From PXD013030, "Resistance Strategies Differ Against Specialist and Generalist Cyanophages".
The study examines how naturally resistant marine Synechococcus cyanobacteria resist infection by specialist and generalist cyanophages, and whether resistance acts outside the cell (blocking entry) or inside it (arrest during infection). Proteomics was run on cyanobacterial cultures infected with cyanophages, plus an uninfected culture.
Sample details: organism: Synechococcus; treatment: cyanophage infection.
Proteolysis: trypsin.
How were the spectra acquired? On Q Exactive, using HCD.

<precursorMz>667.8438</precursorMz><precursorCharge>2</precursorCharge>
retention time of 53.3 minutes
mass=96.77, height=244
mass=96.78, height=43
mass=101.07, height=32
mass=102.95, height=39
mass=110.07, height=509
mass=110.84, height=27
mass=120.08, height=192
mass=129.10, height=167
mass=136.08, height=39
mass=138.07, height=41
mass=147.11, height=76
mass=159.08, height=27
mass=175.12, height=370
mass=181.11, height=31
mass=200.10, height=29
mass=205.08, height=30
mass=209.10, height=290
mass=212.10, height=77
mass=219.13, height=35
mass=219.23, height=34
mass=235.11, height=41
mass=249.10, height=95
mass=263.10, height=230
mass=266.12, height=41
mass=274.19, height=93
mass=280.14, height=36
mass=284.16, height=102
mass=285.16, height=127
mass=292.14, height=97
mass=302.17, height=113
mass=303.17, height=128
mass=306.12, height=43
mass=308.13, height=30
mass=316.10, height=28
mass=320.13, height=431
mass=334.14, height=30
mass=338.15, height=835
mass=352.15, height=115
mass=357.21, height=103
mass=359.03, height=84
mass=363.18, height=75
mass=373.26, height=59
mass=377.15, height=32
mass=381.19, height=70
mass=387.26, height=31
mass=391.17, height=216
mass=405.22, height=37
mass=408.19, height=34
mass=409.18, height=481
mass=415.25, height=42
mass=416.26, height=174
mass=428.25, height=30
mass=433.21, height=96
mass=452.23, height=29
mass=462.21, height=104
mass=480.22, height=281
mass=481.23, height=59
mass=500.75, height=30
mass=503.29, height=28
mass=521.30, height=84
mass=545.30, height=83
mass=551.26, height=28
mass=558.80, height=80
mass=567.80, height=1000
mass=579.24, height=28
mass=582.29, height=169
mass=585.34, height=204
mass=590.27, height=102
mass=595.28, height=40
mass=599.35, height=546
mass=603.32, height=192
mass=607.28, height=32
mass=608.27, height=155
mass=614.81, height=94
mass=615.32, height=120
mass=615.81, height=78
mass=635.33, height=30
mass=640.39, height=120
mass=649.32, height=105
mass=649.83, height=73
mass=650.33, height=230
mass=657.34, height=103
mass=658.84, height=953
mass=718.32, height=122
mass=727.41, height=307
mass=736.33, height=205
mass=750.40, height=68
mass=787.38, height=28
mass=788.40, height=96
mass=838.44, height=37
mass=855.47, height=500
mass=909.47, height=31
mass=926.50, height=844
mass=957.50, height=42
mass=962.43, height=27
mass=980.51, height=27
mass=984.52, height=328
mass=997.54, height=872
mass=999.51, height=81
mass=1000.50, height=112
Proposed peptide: EAHAAQQPEVVR
P(correct): 99%
PTMs: none
Elemental formula: C56H91N19O19
Calculated monoisotopic mass: 1333.6739 Da
Precursor mass error: -0.6 ppm
Explained intensity: 64%
Cleavages seen: 10 of 11
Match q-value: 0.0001
Observed mass: 1333.673 Da
Peak identities:
175.12 y1 +R
274.19 y2 +V
599.35 y5 +PEV
727.41 y6 +Q
855.47 y7 +Q
926.50 y8 +A
997.54 y9 +A
567.80 y10++ +H
603.32 y11++ +A
338.15 b3 +EAH
409.18 b4 +A
480.22 b5 +A
608.27 b6 +Q
736.33 b7 +Q
962.43 b9 +PE
838.44 y7-NH3
909.47 y8-NH3
980.51 y9-NH3
558.80 y10-H2O++
320.13 b3-H2O
391.17 b4-H2O
462.21 b5-H2O
590.27 b6-H2O
718.32 b7-H2O
408.19 b8-H2O++
381.19 a4
658.84 p-H2O++
181.11 internal AH-CO
200.10 internal AQ
209.10 internal AH
280.14 internal AHA
101.07 imm(Q)
110.07 imm(H)